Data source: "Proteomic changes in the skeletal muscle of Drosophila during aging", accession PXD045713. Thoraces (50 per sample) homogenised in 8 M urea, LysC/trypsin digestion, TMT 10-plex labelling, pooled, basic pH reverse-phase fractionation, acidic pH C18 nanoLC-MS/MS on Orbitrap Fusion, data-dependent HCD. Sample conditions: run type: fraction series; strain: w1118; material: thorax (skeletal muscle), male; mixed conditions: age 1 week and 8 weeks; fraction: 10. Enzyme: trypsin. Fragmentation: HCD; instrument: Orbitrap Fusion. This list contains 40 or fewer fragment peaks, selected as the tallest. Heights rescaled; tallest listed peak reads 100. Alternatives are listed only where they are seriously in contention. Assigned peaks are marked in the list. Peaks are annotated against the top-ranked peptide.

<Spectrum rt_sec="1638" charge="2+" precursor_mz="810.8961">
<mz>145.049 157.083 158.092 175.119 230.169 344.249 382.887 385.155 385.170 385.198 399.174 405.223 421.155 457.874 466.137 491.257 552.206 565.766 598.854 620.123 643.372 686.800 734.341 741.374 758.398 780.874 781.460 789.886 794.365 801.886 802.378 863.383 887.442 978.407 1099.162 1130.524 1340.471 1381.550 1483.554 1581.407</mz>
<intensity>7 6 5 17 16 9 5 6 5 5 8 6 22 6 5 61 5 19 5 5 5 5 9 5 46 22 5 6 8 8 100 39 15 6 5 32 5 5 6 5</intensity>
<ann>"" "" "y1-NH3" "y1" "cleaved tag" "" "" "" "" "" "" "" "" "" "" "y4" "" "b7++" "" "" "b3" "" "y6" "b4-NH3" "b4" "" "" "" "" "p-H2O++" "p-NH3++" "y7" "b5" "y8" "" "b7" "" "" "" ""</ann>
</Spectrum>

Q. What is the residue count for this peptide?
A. It contains 11 residues.

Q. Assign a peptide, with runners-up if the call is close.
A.
* (tmt)-REQDEQDSQTR | 0.95